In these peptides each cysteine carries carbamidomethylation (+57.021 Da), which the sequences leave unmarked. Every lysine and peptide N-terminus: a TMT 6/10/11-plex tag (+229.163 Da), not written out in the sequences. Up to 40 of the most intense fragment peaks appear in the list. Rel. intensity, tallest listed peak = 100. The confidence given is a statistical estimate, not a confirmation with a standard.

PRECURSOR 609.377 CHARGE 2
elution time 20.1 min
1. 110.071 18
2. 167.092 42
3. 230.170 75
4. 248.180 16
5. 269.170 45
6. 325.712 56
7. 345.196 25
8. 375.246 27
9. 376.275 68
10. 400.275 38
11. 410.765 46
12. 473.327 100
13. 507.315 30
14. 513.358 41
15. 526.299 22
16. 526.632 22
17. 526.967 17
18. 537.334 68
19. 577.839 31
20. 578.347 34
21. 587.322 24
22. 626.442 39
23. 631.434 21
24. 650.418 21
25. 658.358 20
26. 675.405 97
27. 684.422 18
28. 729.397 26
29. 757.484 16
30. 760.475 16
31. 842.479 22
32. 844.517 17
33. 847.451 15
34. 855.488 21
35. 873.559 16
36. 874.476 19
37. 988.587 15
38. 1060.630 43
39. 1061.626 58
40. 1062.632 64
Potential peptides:
  DLEAAIK (85%)
  DIEAAIK (10%)
Mods: only the fixed ones
Molecular formula: C49[13C]8H98N10[15N]2O16
Monoisotopic mass: 1216.7433 Da
Matched intensity: 22%
Bonds covered: 6 of 6
Precursor neutral mass: 1216.739 Da
Stretches of unproven order: none
Fragment annotation under the best match:
230.170  whole tag
345.196  b1
376.275  y1
587.322  b3
631.434  y4
658.358  b4
729.397  b5
760.475  y5
842.479  b6
873.559  y6

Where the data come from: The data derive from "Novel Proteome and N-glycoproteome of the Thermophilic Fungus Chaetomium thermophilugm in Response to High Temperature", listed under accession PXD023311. Taxonomy: Thermochaetoides thermophila. The sample: strain: CGMCC 3.17990; material: mycelium; medium: CCM medium; time: 3 days growth; temperature: 30, 50 and 55 °C mixed in one TMT set; fraction: 13. Peptides were generated by digestion with trypsin. Acquisition: HCD on Q Exactive Plus.